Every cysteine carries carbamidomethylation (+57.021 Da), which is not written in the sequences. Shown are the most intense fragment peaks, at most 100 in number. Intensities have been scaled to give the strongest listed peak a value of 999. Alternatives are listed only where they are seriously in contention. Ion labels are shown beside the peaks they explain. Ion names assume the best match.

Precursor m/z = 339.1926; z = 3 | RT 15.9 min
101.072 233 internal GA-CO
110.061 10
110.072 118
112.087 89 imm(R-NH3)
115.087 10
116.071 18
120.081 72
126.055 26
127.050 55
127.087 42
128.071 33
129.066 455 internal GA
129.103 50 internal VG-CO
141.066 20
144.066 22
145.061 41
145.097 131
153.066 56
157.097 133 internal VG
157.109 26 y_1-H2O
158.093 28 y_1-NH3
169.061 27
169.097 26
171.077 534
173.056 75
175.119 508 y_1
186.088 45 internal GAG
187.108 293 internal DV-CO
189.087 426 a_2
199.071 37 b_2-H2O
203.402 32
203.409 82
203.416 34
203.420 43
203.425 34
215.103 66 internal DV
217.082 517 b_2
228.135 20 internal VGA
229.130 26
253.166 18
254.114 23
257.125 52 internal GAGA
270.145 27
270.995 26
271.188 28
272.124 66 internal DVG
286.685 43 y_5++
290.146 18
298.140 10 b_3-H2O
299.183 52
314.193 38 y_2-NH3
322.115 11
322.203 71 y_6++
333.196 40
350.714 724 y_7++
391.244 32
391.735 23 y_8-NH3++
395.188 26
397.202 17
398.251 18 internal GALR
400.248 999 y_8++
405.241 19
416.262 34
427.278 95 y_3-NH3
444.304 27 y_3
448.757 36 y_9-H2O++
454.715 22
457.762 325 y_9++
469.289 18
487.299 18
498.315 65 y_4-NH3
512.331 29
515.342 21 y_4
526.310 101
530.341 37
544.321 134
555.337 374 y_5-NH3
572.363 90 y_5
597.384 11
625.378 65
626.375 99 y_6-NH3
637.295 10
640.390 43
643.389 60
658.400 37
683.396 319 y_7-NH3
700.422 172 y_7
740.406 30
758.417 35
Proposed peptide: TDVGAGALRR
Assignment confidence: very strong, 99%
PTMs: none | Chemical formula: C41H74N16O14 | Bonds covered: 8 of 9 | Observed mass: 1014.556 Da

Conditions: Sampled organism(s): Homo sapiens. Sample details: strain: U2OS; material: cells; method: Q Exactive HF. Protease used: trypsin. The fragmentation method was HCD.